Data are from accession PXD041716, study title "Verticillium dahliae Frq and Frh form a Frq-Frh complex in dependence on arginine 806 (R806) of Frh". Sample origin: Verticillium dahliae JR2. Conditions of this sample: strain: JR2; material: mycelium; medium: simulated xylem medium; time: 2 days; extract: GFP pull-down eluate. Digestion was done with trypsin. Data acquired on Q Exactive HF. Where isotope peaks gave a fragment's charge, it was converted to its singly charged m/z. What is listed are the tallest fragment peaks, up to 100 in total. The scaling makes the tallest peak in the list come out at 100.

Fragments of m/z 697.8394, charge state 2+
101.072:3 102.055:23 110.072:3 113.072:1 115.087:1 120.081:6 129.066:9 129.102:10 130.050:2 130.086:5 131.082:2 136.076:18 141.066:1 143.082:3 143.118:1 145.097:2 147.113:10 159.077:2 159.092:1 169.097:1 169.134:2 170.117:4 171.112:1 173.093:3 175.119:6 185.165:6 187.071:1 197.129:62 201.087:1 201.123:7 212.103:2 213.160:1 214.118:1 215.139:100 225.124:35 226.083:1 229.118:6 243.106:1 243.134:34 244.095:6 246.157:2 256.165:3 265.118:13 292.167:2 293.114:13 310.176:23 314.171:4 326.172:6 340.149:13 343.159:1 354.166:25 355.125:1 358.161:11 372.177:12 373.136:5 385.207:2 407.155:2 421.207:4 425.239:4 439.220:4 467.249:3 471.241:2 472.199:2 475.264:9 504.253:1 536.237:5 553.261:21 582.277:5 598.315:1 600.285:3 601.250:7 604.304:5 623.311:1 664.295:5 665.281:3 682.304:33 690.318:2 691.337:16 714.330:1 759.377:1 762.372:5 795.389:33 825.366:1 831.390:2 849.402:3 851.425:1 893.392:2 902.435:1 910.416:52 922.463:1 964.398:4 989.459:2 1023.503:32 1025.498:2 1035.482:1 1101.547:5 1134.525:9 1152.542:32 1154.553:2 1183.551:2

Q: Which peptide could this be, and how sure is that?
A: EIELDIENEYK (confidence 0.99)

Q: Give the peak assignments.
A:
  147.113 y1
  310.176 y2
  439.220 y3
  553.261 y4
  682.304 y5
  795.389 y6
  910.416 y7
  1023.503 y8
  1152.542 y9
  243.134 b2
  372.177 b3
  600.285 b5
  129.102 y1-H2O
  130.086 y1-NH3
  292.167 y2-H2O
  421.207 y3-H2O
  536.237 y4-NH3
  664.295 y5-H2O
  665.281 y5-NH3
  893.392 y7-NH3
  1134.525 y9-H2O
  225.124 b2-H2O
  354.166 b3-H2O
  467.249 b4-H2O
  582.277 b5-H2O
  102.055 a1
  215.139 a2
  201.123 int(LD-CO)
  226.083 int(EN-H2O)
  229.118 int(LD)
  244.095 int(EN)
  265.118 int(EY-CO)
  293.114 int(EY)
  340.149 int(ELD-H2O)
  355.125 int(ENE-H2O)
  358.161 int(ELD)
  373.136 int(ENE)
  407.155 int(NEY)
  471.241 int(IELD)
  136.076 imm(Y)

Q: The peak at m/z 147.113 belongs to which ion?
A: m/z 147.113: y1, the last residue (K), charge 1+.

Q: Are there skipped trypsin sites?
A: Zero.